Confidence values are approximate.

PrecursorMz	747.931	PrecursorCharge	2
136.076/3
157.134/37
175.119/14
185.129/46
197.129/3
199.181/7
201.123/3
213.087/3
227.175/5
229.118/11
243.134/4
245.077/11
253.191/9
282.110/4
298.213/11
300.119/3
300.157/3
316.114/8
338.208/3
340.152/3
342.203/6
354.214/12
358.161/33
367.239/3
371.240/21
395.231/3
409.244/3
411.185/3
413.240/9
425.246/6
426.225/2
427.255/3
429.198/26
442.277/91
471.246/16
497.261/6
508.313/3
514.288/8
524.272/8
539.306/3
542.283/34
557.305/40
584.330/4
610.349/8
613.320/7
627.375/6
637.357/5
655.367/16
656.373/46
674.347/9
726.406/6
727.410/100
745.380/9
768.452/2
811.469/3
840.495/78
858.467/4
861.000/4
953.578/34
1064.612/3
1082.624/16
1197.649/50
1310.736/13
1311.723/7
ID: ALIDELLAVDAPVR (0.99)
Modifications: none
Explained intensity: 84%
Observed mass: 1493.847 Da
Peak assignments:
ion	m/z
y1	175.12
y3	371.24
y4	442.28
y5	557.31
y6	656.37
y7	727.41
y8	840.50
y9	953.58
y10	1082.62
y11	1197.65
y12	1310.74
b2	185.13
b3	298.21
b4	413.24
b5	542.28
b6	655.37
b7	768.45
y3-NH3	354.21
y10-H2O	1064.61
b4-H2O	395.23
b5-H2O	524.27
b6-H2O	637.36
a2	157.13
a5	514.29
a6	627.38
int PV	197.13
int LI-CO	199.18
int ID-CO	201.12
int LI	227.18
int ID	229.12
int EL	243.13
int DE	245.08
int IDE-H2O	340.15
int LID	342.20
int IDE	358.16
int ELLA	427.26
int LIDE	471.25

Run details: Organism of origin: Frankia alni ACN14a. Proteins were digested with trypsin. The instrument in this experiment was Q Exactive.